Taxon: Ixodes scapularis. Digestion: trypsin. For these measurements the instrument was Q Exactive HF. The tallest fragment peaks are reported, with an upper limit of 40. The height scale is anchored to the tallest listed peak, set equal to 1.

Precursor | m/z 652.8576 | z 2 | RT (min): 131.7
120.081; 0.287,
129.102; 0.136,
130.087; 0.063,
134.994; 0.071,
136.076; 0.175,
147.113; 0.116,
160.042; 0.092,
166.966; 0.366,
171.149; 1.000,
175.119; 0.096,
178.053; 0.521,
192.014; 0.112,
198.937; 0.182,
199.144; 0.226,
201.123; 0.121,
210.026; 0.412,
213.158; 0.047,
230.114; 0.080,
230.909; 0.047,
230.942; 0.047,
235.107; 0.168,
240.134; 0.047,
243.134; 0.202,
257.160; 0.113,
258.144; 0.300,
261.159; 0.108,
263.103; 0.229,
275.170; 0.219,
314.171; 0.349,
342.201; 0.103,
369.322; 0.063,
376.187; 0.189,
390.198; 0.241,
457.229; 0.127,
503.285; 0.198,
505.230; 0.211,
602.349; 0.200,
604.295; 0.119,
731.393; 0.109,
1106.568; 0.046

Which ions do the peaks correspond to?
* 147.11 = y1 +K
* 275.17 = y2 +Q
* 390.20 = y3 +D
* 503.29 = y4 +I
* 602.35 = y5 +V
* 731.39 = y6 +E
* 1106.57 = y9 +DFL
* 199.14 = b2 +VV
* 314.17 = b3 +D
* 129.10 = y1-H2O
* 130.09 = y1-NH3
* 257.16 = y2-H2O
* 258.14 = y2-NH3
* 171.15 = a2
* 213.16 = int. VI
* 235.11 = int. DF-CO
* 243.13 = int. LE
* 261.16 = int. FL
* 263.10 = int. DF
* 342.20 = int. LEV
* 376.19 = int. DFL
* 457.23 = int. EVID
* 505.23 = int. DFLE
* 120.08 = Imm-F

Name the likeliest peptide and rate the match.
VVDFLEVIDQK - very high

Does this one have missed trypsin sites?
No site was missed.